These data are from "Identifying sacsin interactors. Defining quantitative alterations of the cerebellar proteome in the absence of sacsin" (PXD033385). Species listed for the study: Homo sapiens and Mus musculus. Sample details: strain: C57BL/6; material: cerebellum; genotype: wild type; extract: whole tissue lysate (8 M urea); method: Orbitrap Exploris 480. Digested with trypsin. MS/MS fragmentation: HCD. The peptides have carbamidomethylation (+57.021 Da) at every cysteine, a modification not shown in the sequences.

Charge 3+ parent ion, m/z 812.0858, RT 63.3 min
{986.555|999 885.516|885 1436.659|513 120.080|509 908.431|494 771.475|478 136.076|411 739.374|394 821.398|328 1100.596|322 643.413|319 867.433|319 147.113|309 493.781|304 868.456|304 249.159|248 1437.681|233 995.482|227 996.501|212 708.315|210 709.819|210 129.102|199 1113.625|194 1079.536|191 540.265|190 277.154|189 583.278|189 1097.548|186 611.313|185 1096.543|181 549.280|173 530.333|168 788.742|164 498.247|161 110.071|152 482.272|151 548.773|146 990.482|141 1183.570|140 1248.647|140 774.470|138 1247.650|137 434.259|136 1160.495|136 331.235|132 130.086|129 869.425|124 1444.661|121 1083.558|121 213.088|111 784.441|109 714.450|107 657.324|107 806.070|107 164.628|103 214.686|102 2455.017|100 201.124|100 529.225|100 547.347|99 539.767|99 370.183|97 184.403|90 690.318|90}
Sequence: IYMYHLSPTGGTDINGALQAAIK
P(correct): 99%
Elemental formula: C109H172N28O33S; Monoisotopic mass: 2433.2362 Da; Mass error: -0.3 ppm; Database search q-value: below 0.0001; Protein match: Inter-alpha-trypsin inhibitor heavy chain H5 (Itih5, Q8BJD1); Species: Mus musculus; Precursor neutral mass: 2433.236 Da
Annotation:
| m/z | ion |
|---|---|
| 110.071 | imm(H) |
| 129.102 | y1-H2O |
| 130.086 | y1-NH3 |
| 136.076 | imm(Y) |
| 147.113 | y1 |
| 201.124 | int LS |
| 249.159 | a2 |
| 277.154 | b2 |
| 331.235 | y3 |
| 529.225 | int PTGGTD |
| 530.333 | y5 |
| 643.413 | y6 |
| 690.318 | b5-H2O |
| 708.315 | b5 |
| 709.819 | b13-H2O 2+ |
| 714.450 | y7 |
| 771.475 | y8 |
| 806.070 | precursor-H2O 3+ |
| 821.398 | b6 |
| 885.516 | y9 |
| 908.431 | b7 |
| 1079.536 | y21 2+ |
| 1113.625 | y11 |
| 1436.659 | b13 |